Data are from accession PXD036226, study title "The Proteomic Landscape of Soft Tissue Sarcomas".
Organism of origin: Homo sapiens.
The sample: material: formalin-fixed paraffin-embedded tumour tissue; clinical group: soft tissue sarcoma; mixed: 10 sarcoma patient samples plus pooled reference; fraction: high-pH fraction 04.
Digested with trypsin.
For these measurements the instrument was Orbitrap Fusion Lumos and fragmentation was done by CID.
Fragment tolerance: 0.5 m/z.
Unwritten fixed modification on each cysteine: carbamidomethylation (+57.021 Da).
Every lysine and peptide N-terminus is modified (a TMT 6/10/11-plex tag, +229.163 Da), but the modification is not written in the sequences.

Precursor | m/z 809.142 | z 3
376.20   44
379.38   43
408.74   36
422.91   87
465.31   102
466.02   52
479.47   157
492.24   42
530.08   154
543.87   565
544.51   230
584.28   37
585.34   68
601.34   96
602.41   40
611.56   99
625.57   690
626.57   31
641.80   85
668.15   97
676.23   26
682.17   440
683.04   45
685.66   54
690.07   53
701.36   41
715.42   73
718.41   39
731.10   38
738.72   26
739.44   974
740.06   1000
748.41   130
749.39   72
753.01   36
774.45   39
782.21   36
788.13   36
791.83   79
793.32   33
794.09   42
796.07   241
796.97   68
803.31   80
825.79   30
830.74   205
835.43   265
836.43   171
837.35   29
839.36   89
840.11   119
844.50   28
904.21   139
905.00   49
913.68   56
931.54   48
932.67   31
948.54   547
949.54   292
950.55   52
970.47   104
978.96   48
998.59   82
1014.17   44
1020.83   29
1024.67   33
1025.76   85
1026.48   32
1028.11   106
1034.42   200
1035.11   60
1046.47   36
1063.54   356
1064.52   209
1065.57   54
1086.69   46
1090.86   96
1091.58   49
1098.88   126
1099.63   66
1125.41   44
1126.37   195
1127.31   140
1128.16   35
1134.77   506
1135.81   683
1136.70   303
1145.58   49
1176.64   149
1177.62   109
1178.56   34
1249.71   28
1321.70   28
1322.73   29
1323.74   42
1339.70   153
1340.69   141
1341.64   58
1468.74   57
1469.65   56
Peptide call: GLKSLEYLDLSFNQIAR (99%)
Molecular formula: C105[13C]8H183N25[15N]2O31 | Calculated monoisotopic mass: 2424.3782 Da | Explained intensity: 53% | Taxon: Homo sapiens | Neutral mass: 2424.404 Da
Peak identities: 739.44: b(9)++, 625.57: b(7)++, 543.87: b(6)++, 948.54: y(8), 682.17: b(8)++, 1063.54: y(9), 949.54: y(8) M+1, 835.43: y(7), 796.07: b(10)++, 1064.52: y(9) M+1, 1034.42: b(14)++, 1126.37: b(16)++, 836.43: y(7) M+1, 479.47: b(5)++, 1339.70: y(11), 1176.64: y(10), 1340.69: y(11) M+1, 904.21: b(12)-H2O++, 748.41: y(6), 1177.62: y(10) M+1, 970.47: b(13)++, 1090.86: b(15)++, 601.34: y(5), 839.36: b(11)++, 422.91: b(4)++, 749.39: y(6) M+1, 1468.74: y(12), 1469.65: y(12) M+1, 931.54: y(8)-NH3, 1086.69: b(6), 602.41: y(5) M+1, 584.28: y(5)-NH3, 932.67: y(8)-NH3 M+1, 1321.70: y(11)-H2O, 1249.71: b(7), 844.50: b(4)